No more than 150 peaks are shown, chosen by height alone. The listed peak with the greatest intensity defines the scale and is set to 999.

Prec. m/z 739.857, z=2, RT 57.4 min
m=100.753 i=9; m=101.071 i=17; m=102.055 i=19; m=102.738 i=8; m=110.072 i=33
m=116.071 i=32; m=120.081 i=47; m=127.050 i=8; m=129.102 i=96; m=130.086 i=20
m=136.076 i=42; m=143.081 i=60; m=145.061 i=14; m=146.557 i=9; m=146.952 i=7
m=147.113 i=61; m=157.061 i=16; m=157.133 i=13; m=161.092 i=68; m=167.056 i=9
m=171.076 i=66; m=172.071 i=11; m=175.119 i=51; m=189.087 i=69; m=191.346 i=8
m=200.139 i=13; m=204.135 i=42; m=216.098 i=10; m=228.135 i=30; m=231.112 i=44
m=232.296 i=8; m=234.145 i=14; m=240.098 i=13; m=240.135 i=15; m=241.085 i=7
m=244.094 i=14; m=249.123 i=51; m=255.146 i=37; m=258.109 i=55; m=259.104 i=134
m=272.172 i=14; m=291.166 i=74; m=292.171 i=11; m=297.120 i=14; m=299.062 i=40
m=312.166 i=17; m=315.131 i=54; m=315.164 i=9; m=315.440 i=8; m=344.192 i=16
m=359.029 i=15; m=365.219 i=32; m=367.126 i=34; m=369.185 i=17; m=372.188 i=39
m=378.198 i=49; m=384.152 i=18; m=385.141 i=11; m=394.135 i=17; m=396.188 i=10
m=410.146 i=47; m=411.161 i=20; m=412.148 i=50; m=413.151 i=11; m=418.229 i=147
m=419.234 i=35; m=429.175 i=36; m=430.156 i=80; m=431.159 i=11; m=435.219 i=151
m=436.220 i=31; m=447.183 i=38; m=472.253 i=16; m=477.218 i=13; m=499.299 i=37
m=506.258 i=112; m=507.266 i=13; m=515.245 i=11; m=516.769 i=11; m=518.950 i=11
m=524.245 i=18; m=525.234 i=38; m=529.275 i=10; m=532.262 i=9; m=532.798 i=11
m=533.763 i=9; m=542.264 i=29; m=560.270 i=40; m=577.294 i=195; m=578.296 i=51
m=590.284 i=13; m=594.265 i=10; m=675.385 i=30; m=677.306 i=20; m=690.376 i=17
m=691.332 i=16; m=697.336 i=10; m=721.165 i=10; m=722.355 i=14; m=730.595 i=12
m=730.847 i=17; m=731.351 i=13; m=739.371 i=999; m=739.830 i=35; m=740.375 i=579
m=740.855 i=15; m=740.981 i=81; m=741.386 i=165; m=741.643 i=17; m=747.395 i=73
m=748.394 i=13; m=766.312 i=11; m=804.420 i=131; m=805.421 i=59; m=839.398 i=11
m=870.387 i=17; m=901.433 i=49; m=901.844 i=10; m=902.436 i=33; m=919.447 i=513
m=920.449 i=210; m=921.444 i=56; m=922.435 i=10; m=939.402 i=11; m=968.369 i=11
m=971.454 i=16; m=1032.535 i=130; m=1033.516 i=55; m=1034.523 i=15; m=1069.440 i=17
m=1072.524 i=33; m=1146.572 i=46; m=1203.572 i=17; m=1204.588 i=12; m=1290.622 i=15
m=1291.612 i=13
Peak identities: 127.05: SG-H2O internal; 129.10: y1-H2O; 130.09: y1-NH3; 143.08: AA internal; 145.06: SG internal; 147.11: y1; 161.09: a2; 171.08: b2-H2O; 172.07: GN internal; 189.09: b2; 200.14: NL-CO internal; 204.14: y2; 216.10: AGS internal; 228.14: NL internal; 258.11: b3-H2O; 259.10: SGN internal; 291.17: y3; 292.17: y3 isotope; 315.13: b4-H2O; 372.19: SGNL internal; 378.20: y4; 429.18: b5-H2O; 430.16: b5-NH3; 431.16: b5-NH3 isotope; 435.22: y5; 436.22: y5 isotope; 447.18: b5; 506.26: y6; 507.27: y6 isotope; 516.77: y12++; 560.27: b6; 577.29: y7; 578.30: y7 isotope; 690.38: y8; 730.85: precursor-H2O++; 731.35: precursor-H2O++ isotope; 747.40: y9; 748.39: y9 isotope; 804.42: y10; 805.42: y10 isotope; 901.43: y11-H2O; 902.44: y11-H2O isotope; 919.45: y11; 920.45: y11 isotope; 921.44: y11 2nd isotope; 1032.54: y12; 1146.57: y13; 1290.62: y15
Candidate: STSGNLN(deam)GGIAAGSSGK
Certainty: 99%
Chemical formula: C58H99N19O26
Calculated monoisotopic mass: 1477.7009 Da
Explained intensity: 46%
Cleavages seen: 14 of 16
Observed mass: 1477.699 Da
Residues the ladder does not order: S1-T2, S3-G4

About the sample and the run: The specimen is from Homo sapiens. Experimental condition: strain: primary erythroid progenitor (CFU-E) cells; material: whole cell lysate; clinical group: healthy donor; treatment: unstimulated, growth factor deprived; method: label-free LC-MS/MS, Q Exactive. The experiment used HCD for fragmentation.